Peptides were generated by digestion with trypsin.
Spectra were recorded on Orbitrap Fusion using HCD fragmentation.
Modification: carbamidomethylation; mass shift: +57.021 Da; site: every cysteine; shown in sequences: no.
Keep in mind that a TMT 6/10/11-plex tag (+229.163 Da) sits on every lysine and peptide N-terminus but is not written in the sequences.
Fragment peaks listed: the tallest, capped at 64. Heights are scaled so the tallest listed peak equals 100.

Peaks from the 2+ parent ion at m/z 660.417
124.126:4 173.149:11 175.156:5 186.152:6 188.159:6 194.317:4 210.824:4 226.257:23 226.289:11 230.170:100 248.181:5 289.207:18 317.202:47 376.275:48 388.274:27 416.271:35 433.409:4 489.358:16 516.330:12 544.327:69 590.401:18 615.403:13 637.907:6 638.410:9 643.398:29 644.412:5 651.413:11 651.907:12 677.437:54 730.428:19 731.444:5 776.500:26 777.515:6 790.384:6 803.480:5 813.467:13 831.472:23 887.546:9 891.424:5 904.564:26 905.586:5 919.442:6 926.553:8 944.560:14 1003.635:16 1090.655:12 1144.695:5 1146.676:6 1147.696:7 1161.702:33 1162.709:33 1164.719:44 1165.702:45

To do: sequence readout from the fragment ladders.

The precursor, m/z 660.417 with charge state 2+, has neutral mass 1318.819 Da.

The y ions, taken from the C-terminus, build up from water plus a proton (19.018):
y1 376.275: +357.257 = K(+229.16)
y2 489.358: +113.083 = L/I
y3 590.401: +101.043 = T
y4 677.437: +87.036 = S
y5 776.500: +99.063 = V
y6 904.564: +128.064 = Q
y7 1003.635: +99.071 = V
Beyond the last y ion, up to the whole peptide (MH+): 316.19 = S with the terminal +229.16

In the b series, reading runs from the N-terminus and begins at a proton (1.007):
b1 317.202: +316.195 = S with the terminal +229.16
b2 416.271: +99.069 = V
b3 544.327: +128.056 = Q
b4 643.398: +99.071 = V
b5 730.428: +87.030 = S
b6 831.472: +101.044 = T
b7 944.560: +113.088 = L/I
From the final b ion to the full peptide (MH+, water subtracted): 357.26 = K(+229.16)

SVQVSTLK matches; calculated mass 1318.823 Da. Caveat: nothing in these steps tells L from I.

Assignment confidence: 0.99
Assignments: 230.170 -> intact tag; 289.207 -> a1; 317.202 -> b1; 376.275 -> y1; 388.274 -> a2; 416.271 -> b2; 489.358 -> y2; 516.330 -> a3; 544.327 -> b3; 590.401 -> y3; 615.403 -> a4; 643.398 -> b4; 651.413 -> precursor-18^2; 651.907 -> precursor-17^2; 677.437 -> y4; 730.428 -> b5; 776.500 -> y5; 803.480 -> a6; 813.467 -> b6-18; 831.472 -> b6; 887.546 -> y6-17; 904.564 -> y6; 926.553 -> b7-18; 944.560 -> b7; 1003.635 -> y7